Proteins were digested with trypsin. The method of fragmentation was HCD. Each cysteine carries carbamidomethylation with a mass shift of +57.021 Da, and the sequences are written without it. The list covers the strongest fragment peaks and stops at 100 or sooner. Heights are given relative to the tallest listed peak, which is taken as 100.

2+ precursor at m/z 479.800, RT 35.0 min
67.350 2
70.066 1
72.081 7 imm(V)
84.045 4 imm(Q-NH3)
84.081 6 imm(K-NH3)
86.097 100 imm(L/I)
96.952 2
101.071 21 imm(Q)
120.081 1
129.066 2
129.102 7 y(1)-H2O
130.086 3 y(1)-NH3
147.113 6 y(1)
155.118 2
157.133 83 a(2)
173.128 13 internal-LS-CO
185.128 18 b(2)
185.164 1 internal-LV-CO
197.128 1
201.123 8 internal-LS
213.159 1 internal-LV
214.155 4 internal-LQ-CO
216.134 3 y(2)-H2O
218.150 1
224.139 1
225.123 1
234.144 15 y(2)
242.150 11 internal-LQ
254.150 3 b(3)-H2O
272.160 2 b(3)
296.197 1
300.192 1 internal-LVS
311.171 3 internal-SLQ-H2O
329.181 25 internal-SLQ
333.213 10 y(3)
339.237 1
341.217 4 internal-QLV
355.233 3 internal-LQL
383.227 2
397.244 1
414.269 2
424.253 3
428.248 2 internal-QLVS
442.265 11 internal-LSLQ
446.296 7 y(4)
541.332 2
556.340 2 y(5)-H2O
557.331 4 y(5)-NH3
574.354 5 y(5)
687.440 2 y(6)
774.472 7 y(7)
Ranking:
#1 ALSLQLVSK (0.99)
Modified residues: none
Formula: C43H79N11O13
Monoisotopic mass: 957.5859 Da
Bonds covered: 7 of 8
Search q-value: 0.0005